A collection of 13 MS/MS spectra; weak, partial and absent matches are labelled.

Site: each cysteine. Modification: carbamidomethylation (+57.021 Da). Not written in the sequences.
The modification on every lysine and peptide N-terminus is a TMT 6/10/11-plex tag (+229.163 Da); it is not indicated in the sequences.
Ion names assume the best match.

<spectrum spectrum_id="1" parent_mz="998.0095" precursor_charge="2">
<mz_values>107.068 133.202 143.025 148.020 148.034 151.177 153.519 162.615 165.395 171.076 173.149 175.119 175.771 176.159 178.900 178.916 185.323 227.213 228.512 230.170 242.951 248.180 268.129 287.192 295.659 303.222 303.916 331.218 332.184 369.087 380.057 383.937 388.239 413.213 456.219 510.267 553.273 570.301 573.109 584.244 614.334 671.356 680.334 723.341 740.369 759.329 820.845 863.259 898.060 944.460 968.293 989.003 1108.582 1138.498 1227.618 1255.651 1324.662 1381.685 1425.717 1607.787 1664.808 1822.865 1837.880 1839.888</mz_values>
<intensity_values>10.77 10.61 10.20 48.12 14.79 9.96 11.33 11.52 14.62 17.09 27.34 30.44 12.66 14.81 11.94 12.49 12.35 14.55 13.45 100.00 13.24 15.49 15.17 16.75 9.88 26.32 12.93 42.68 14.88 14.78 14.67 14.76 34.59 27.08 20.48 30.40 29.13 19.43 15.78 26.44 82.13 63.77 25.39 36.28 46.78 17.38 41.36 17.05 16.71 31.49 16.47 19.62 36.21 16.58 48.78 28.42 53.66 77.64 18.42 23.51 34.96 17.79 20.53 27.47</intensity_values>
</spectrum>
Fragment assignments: 175.119 is y1, 570.301 is y5, 740.369 is y7, 944.460 is y9, 1227.618 is y12, 1324.662 is y13, 1381.685 is y14, 1607.787 is y16, 1664.808 is y17, 331.218 is b1, 388.239 is b2, 614.334 is b4, 671.356 is b5, 1108.582 is b10, 1255.651 is b11, 1425.717 is b13, 456.219 is y4-17, 553.273 is y5-17, 723.341 is y7-17, 303.222 is a1, 989.003 is parent-18(2+), 171.076 is int(P(ox)G), 268.129 is int(GPP(ox)), 230.170 is tag ion
Proposed peptides:
* TGPEGPP(ox)GLGFP(ox)GPP(ox)GQR - 75%

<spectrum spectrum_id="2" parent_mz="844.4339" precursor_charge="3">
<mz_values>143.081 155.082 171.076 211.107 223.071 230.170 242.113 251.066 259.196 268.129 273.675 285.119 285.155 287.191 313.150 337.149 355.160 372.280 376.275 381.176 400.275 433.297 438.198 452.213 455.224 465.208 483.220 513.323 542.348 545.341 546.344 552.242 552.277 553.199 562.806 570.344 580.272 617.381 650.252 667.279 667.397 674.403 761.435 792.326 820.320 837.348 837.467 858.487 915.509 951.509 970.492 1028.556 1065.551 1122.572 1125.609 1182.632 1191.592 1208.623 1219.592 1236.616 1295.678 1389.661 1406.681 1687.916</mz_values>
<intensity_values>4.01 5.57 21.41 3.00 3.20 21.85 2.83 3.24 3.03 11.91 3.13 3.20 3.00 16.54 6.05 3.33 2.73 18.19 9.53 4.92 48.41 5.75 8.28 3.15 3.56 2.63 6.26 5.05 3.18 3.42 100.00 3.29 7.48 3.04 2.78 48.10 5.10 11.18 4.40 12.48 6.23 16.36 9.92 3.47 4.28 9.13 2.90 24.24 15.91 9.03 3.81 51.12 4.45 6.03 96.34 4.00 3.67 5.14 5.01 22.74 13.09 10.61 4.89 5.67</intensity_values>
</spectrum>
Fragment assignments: 376.275 is y1, 433.297 is y2, 546.344 is y3, 273.675 is y3(2+), 617.381 is y4, 674.403 is y5, 761.435 is y6, 858.487 is y7, 915.509 is y8, 1028.556 is y9, 1125.609 is y10, 1182.632 is y11, 1295.678 is y12, 287.191 is b1, 400.275 is b2, 513.323 is b3, 570.344 is b4, 667.397 is b5, 837.467 is b7, 951.509 is b8, 1065.551 is b9, 1122.572 is b10, 1236.616 is b11, 1406.681 is b13, 1219.592 is b11-17, 1389.661 is b13-17, 259.196 is a1, 372.280 is a2, 542.348 is a4, 1208.623 is a11, 143.081 is int(P(ox)G-28), 155.082 is int(GP), 171.076 is int(P(ox)G), 211.107 is int(PP(ox)), 242.113 is int(GPS), 268.129 is int(P(ox)GP), 285.119 is int(P(ox)GN), 313.150 is int(PSGA), 355.160 is int(P(ox)GPS), 381.176 is int(P(ox)GPP(ox)), 438.198 is int(P(ox)GPP(ox)G), 452.213 is int(PP(ox)GPS), 483.220 is int(P(ox)GPSGA), 552.242 is int(P(ox)GPP(ox)GN), 230.170 is tag ion
Proposed peptides:
* GLP(ox)GPP(ox)GNNGNP(ox)GPP(ox)GPSGAP(ox)GK - 75%

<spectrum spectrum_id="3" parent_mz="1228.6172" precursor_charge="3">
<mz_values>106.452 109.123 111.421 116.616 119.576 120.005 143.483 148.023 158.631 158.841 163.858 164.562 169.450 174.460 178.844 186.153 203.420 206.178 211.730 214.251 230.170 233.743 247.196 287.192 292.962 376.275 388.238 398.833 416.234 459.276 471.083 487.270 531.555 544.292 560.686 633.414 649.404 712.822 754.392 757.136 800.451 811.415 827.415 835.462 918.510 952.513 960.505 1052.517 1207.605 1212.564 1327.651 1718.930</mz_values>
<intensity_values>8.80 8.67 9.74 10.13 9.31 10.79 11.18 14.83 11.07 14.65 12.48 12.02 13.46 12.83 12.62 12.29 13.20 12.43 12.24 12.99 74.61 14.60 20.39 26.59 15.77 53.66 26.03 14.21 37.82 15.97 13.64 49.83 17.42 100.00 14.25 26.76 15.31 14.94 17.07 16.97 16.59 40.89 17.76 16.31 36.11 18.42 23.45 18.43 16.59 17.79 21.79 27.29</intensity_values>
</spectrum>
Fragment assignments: 376.275 is y1, 633.414 is y4, 918.510 is y7, 1207.605 is y21(2+), 287.192 is b1, 416.234 is b2, 487.270 is b3, 544.292 is b4, 754.392 is b6, 811.415 is b7, 1052.517 is b10, 1327.651 is b13, 388.238 is a2, 459.276 is a3, 230.170 is tag ion
Proposed peptides:
* GEAGPP(ox)GP(ox)AGFAGP(ox)P(ox)GADGQP(ox)GAKGEP(ox)GDTGVK - 35%

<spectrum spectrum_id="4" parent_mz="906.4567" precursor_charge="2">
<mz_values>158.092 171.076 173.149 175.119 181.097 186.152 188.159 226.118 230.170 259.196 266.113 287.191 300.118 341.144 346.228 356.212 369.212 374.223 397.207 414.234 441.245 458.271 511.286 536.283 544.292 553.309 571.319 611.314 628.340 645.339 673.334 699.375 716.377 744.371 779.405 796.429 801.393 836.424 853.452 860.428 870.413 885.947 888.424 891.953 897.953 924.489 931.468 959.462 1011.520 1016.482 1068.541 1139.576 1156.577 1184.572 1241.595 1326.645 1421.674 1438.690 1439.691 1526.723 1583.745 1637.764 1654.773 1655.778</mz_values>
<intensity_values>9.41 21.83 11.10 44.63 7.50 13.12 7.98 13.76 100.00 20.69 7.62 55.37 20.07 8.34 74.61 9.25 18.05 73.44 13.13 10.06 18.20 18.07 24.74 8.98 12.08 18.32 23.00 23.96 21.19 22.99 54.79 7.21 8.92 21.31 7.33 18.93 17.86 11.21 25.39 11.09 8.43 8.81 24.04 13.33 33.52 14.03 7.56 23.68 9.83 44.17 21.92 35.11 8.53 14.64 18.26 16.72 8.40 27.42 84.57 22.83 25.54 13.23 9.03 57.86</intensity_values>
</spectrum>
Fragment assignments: 175.119 is y1, 458.271 is y4, 571.319 is y5, 628.340 is y6, 699.375 is y7, 796.429 is y8, 853.452 is y9, 924.489 is y10, 1011.520 is y11, 1068.541 is y12, 1139.576 is y13, 1438.690 is y16, 287.191 is b1, 374.223 is b2, 544.292 is b4, 673.334 is b5, 744.371 is b6, 801.393 is b7, 888.424 is b8, 959.462 is b9, 1016.482 is b10, 1184.572 is b12, 1241.595 is b13, 158.092 is y1-17, 441.245 is y4-17, 611.314 is y6-17, 779.405 is y8-17, 836.424 is y9-17, 1421.674 is y16-17, 356.212 is b2-18, 870.413 is b8-18, 259.196 is a1, 346.228 is a2, 645.339 is a5, 716.377 is a6, 860.428 is a8, 931.468 is a9, 1156.577 is a12, 171.076 is int(P(ox)G), 226.118 is int(AGP), 300.118 is int(P(ox)GE), 341.144 is int(GP(ox)P(ox)G), 397.207 is int(P(ox)P(ox)GL), 230.170 is tag ion
Proposed peptides:
* GSP(ox)GEAGSAGPAGP(ox)P(ox)GLR - 75%

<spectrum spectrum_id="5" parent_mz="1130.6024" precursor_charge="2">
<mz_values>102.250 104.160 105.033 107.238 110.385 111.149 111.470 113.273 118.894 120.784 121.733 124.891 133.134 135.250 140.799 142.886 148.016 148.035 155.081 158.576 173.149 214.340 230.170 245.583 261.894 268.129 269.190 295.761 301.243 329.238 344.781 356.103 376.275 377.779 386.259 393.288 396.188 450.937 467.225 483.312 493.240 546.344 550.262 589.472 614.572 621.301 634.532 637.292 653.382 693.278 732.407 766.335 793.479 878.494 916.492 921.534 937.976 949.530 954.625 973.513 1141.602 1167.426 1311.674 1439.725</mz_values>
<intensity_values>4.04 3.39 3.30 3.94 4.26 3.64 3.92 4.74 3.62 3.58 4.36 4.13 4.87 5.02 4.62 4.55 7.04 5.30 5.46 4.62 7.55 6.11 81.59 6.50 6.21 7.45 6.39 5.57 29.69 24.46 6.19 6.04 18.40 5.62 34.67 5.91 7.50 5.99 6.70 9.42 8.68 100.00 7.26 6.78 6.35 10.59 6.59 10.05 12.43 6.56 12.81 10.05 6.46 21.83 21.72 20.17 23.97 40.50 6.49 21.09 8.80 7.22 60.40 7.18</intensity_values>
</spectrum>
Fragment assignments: 376.275 is y1, 546.344 is y3, 732.407 is y5, 916.492 is y7, 973.513 is y8, 1141.602 is y10, 1311.674 is y12, 1439.725 is y14, 937.976 is y19(2+), 329.238 is b1, 386.259 is b2, 483.312 is b3, 653.382 is b5, 878.494 is b8, 949.530 is b9, 301.243 is a1, 921.534 is a9, 155.081 is int(GP), 268.129 is int(GPP(ox)), 396.188 is int(P(ox)GPAG), 467.225 is int(P(ox)GPAGA), 493.240 is int(PP(ox)GPAG), 230.170 is tag ion
Proposed peptides:
* VGPP(ox)GPAGAP(ox)GPAGP(ox)AGEP(ox)GK - 70%

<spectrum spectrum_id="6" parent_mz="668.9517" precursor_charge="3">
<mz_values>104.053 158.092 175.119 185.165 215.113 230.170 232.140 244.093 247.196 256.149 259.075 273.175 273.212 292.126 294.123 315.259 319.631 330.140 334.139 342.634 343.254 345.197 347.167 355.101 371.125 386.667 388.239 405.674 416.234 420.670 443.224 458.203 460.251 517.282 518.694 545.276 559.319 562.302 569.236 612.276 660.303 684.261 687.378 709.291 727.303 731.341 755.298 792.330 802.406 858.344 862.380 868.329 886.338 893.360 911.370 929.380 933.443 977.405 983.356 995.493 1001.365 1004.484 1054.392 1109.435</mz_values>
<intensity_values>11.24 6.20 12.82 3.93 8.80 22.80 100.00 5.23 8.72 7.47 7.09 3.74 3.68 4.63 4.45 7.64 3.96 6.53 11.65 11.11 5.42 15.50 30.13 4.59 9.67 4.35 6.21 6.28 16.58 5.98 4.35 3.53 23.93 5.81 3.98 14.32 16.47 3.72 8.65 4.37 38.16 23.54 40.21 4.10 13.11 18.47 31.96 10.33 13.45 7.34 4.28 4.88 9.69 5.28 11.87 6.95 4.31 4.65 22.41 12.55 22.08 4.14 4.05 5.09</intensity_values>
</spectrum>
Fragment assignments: 175.119 is y1, 232.140 is y2, 347.167 is y3, 460.251 is y4, 559.319 is y5, 687.378 is y7, 802.406 is y8, 933.443 is y9, 1004.484 is y10, 345.197 is b1, 416.234 is b2, 545.276 is b3, 684.261 is b4, 755.298 is b5, 886.338 is b6, 1001.365 is b7, 158.092 is y1-17, 215.113 is y2-17, 330.140 is y3-17, 443.224 is y4-17, 868.329 is b6-18, 983.356 is b7-18, 1054.392 is b8-18, 388.239 is a2, 517.282 is a3, 727.303 is a5, 858.344 is a6, 244.093 is int(DGA), 104.053 is imm(M), 230.170 is tag ion
Proposed peptides:
* DAEDAMDAMDGAVLDGR plus an aluminium ion in place of three protons (+23.958 Da), site not determined - 90%

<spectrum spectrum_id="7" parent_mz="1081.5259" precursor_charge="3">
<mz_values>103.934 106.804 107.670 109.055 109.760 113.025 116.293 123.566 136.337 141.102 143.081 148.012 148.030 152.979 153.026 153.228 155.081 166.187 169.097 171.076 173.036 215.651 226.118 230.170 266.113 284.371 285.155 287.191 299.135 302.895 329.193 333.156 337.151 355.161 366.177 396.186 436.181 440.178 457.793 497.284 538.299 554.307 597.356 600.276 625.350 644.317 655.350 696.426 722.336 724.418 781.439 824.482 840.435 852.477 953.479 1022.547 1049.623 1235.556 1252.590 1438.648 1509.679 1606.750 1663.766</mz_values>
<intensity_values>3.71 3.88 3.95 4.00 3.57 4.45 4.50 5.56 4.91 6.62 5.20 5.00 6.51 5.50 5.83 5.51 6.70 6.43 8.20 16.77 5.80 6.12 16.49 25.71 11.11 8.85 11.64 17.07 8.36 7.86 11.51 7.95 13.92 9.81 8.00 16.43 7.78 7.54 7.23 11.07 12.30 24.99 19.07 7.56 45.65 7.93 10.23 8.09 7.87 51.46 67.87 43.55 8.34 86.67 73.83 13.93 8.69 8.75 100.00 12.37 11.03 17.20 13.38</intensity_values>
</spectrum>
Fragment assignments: 329.193 is y3, 655.350 is y7, 840.435 is y9, 953.479 is y10, 1252.590 is y13, 1438.648 is y15, 1509.679 is y16, 1606.750 is y17, 1663.766 is y18, 287.191 is b1, 554.307 is b4, 625.350 is b5, 724.418 is b6, 781.439 is b7, 852.477 is b8, 1022.547 is b10, 1235.556 is y13-17, 597.356 is a5, 696.426 is a6, 824.482 is a8, 141.102 is int(PA-28), 143.081 is int(P(ox)G-28), 155.081 is int(GP), 169.097 is int(PA), 171.076 is int(P(ox)G), 226.118 is int(PQ), 285.155 is int(GAVG), 299.135 is int(P(ox)GQ), 333.156 is int(QGF), 355.161 is int(PAGE), 396.186 is int(P(ox)GPQ), 600.276 is int(P(ox)GPQGF), 230.170 is tag ion
Proposed peptides:
* GPP(ox)GAVGAP(ox)GPQGFQGPAGEP(ox)GEP(ox)GQTGPAGPR - 70%

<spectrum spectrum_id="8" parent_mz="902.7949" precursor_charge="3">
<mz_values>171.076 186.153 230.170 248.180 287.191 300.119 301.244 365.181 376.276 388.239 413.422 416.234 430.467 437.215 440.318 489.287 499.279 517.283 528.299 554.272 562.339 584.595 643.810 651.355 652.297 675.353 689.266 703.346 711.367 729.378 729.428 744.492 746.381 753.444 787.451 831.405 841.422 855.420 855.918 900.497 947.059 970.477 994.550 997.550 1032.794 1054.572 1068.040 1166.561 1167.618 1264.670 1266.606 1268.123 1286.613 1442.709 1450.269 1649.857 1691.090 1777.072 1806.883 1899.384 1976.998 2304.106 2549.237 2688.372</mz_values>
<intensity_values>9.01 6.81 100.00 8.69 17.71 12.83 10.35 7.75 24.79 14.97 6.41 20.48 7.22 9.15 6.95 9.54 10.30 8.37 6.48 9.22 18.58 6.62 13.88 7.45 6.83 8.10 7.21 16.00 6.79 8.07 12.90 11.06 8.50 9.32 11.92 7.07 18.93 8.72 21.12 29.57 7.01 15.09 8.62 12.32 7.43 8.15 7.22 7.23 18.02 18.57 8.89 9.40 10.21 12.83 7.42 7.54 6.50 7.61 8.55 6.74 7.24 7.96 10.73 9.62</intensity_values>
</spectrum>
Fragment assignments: 376.276 is y1, 562.339 is y3, 787.451 is y6, 900.497 is y7, 997.550 is y8, 499.279 is y8(2+), 1054.572 is y9, 1167.618 is y10, 287.191 is b1, 416.234 is b2, 517.283 is b3, 855.420 is b16(2+), 1806.883 is b17, 388.239 is a2, 489.287 is a3, 300.119 is int(P(ox)GE), 365.181 is int(PP(ox)GP), 230.170 is tag ion
Proposed peptides:
* GETGP(ox)AGRP(ox)GEVGP(ox)P(ox)GPP(ox)GPAGEK - 35%

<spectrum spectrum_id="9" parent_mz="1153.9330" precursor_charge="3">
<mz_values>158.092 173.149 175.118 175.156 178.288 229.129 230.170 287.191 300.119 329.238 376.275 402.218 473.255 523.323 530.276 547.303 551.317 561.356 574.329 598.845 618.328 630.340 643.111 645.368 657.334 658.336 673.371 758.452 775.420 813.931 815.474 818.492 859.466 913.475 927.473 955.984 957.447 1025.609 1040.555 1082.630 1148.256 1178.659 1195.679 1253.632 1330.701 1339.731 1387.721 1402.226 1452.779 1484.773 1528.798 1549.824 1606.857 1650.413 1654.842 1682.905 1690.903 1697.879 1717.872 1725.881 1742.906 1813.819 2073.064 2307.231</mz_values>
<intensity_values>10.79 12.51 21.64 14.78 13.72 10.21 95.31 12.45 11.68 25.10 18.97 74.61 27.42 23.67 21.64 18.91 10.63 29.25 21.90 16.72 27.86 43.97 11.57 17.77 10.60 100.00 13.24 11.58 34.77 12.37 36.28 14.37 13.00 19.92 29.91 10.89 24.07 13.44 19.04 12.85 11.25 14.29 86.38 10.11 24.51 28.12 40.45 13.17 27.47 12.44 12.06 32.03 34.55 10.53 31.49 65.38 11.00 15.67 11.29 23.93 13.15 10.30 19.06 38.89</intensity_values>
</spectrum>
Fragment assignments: 175.118 is y1, 574.329 is y6, 645.368 is y7, 758.452 is y8, 815.474 is y9, 1025.609 is y11, 1082.630 is y12, 1195.679 is y13, 1339.731 is y15, 1452.779 is y16, 1549.824 is y17, 775.420 is y17(2+), 1606.857 is y18, 287.191 is b1, 402.218 is b2, 473.255 is b3, 530.276 is b4, 658.336 is b5, 957.447 is b8, 1484.773 is b11, 1654.842 is b13, 1725.881 is b14, 927.473 is b15(2+), 955.984 is b16(2+), 1528.798 is b29(2+), 158.092 is y1-17, 229.129 is y2-17, 1178.659 is y13-17, 1717.872 is y19-17, 630.340 is a5, 1697.879 is a14, 1148.256 is parent-17(3+), 300.119 is int(P(ox)GE), 551.317 is int(P(ox)GPLGI), 230.170 is tag ion
Proposed peptides:
* GDAGQP(ox)GEKGP(ox)P(ox)GAQGPP(ox)GSP(ox)GPLGIAGLTGAR - 70%

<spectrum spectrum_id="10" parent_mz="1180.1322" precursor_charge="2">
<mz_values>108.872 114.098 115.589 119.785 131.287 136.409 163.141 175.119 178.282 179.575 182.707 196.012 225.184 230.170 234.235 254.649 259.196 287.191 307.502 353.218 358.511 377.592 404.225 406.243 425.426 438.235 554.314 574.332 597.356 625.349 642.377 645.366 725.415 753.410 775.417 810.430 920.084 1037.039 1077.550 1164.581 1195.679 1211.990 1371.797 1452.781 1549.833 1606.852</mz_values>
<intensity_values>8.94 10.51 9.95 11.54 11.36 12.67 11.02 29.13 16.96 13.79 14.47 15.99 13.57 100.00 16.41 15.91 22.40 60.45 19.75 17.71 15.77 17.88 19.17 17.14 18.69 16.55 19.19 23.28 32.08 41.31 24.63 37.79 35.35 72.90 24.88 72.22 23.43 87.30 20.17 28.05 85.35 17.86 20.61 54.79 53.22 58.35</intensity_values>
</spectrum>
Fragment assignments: 175.119 is y1, 404.225 is y4, 574.332 is y6, 645.366 is y7, 1195.679 is y13, 1452.781 is y16, 1549.833 is y17, 775.417 is y17(2+), 1606.852 is y18, 1037.039 is y23(2+), 287.191 is b1, 554.314 is b4, 625.349 is b5, 753.410 is b6, 810.430 is b7, 1077.550 is b10, 1164.581 is b11, 259.196 is a1, 597.356 is a5, 725.415 is a6, 438.235 is int(P(ox)GPLG), 230.170 is tag ion
Proposed peptides:
* GPP(ox)GAQGPP(ox)GSP(ox)GPLGIAGLTGAR - 65%

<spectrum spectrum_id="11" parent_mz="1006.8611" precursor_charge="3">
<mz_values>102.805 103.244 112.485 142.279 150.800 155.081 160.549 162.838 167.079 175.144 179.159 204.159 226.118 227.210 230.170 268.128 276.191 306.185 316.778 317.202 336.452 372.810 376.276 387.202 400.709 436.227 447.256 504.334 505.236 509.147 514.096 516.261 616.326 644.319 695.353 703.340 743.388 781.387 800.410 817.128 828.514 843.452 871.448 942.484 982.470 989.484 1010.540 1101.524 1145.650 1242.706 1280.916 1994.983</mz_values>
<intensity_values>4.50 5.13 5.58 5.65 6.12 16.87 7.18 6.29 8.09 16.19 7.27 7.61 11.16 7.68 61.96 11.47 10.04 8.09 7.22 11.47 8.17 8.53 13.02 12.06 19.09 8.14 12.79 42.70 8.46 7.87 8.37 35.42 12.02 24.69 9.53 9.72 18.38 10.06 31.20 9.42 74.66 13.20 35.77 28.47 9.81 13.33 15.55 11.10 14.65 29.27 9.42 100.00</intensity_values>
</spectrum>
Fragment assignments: 376.276 is y1, 504.334 is y3, 828.514 is y7, 1145.650 is y10, 1242.706 is y11, 1010.540 is y20(2+), 516.261 is b3, 644.319 is b5, 743.388 is b6, 800.410 is b7, 871.448 is b8, 942.484 is b9, 982.470 is b10-17, 616.326 is a5, 843.452 is a8, 155.081 is int(GP), 226.118 is int(AGP), 268.128 is int(GPP(ox)), 230.170 is tag ion
Proposed peptides:
* GNDGAVGAAGPP(ox)GPTGPTGPP(ox)GFPGAVGAK - 30%

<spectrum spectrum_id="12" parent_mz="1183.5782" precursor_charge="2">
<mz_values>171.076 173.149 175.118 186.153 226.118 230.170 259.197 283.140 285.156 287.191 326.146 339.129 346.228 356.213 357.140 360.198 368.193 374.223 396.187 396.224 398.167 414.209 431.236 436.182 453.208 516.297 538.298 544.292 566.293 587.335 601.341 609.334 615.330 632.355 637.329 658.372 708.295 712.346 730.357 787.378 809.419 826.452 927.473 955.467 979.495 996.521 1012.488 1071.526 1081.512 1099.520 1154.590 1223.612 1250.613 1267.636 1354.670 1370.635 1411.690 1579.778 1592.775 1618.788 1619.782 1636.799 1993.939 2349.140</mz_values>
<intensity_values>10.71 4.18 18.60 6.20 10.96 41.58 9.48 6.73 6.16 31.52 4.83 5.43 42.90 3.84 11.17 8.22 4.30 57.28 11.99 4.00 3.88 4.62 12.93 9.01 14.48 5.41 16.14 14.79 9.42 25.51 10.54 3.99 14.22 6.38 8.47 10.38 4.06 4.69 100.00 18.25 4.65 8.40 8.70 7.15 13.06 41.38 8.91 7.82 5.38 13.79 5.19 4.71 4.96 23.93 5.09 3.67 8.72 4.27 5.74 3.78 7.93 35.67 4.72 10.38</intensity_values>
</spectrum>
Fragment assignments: 175.118 is y1, 360.198 is y3, 431.236 is y4, 601.341 is y6, 826.452 is y8, 996.521 is y10, 1154.590 is y12, 1267.636 is y13, 1354.670 is y14, 1411.690 is y15, 1579.778 is y17, 1636.799 is y18, 287.191 is b1, 374.223 is b2, 544.292 is b4, 615.330 is b5, 730.357 is b6, 787.378 is b7, 955.467 is b9, 1012.488 is b10, 1099.520 is b11, 1370.635 is b14, 414.209 is y4-17, 809.419 is y8-17, 979.495 is y10-17, 1250.613 is y13-17, 1618.788 is y18-18, 356.213 is b2-18, 712.346 is b6-18, 1081.512 is b11-18, 259.197 is a1, 346.228 is a2, 516.297 is a4, 587.335 is a5, 927.473 is a9, 1071.526 is a11, 171.076 is int(P(ox)G), 226.118 is int(PQ), 283.140 is int(GPQ), 357.140 is int(P(ox)GAD), 396.187 is int(P(ox)GPQ), 396.224 is int(PQGI), 453.208 is int(P(ox)GPQG), 566.293 is int(P(ox)GPQGI), 230.170 is tag ion
Proposed peptides:
* GSP(ox)GADGPAGSP(ox)GTP(ox)GPQGIAGQR - 75%

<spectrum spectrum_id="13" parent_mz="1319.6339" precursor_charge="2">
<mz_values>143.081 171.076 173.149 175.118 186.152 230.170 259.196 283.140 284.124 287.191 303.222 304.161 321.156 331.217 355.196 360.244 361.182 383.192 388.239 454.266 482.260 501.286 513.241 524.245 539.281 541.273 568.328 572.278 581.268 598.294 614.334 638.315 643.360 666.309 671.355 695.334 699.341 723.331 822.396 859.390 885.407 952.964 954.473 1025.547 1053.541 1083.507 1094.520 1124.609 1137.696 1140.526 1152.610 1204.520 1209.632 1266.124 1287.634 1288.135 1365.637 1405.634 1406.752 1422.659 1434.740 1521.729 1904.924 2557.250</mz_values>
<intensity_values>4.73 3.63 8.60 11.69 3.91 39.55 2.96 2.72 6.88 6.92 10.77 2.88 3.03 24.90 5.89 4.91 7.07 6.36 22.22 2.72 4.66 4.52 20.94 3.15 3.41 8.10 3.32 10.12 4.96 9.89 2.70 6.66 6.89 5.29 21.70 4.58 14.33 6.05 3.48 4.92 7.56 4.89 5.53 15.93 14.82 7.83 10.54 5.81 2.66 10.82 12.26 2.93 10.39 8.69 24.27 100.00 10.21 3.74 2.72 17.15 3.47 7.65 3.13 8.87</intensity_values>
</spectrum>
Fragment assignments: 175.118 is y1, 304.161 is y2, 361.182 is y3, 1204.520 is y12, 331.217 is b1, 388.239 is b2, 501.286 is b3, 614.334 is b4, 671.355 is b5, 954.473 is b8, 1053.541 is b9, 1152.610 is b10, 1209.632 is b11, 1434.740 is b13, 541.273 is y5-64, 598.294 is y6-64, 699.341 is y7-64, 885.407 is y9-64, 1083.507 is y11-64, 1140.526 is y12-64, 1365.637 is y14-64, 1422.659 is y15-64, 1521.729 is y16-64, 303.222 is a1, 360.244 is a2, 643.360 is a5, 1025.547 is a9, 1124.609 is a10, 1406.752 is a13, 1287.634 is parent-64(2+), 283.140 is int(GPQ), 284.124 is int(GP(ox)P(ox)), 383.192 is int(P(ox)P(ox)GV), 482.260 is int(P(ox)P(ox)GVV), 539.281 is int(P(ox)P(ox)GVVG), 230.170 is tag ion
Proposed peptides:
* TGP(ox)P(ox)GP(ox)P(ox)GVVGPQGPTGETGPM(ox)GER - 35%
* TGP(ox)P(ox)GP(ox)P(ox)GVVGPQGPTGETGP(ox)MGER - 20%
* TGP(ox)P(ox)GP(ox)P(ox)GVVGPQGP(ox)TGETGPMGER - 20%
These differ only in where the modification sits.

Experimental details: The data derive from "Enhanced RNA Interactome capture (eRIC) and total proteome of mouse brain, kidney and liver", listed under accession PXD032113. The sample derives from Mus musculus. The peptides result from digestion with trypsin. Acquisition was done on Orbitrap Fusion Lumos.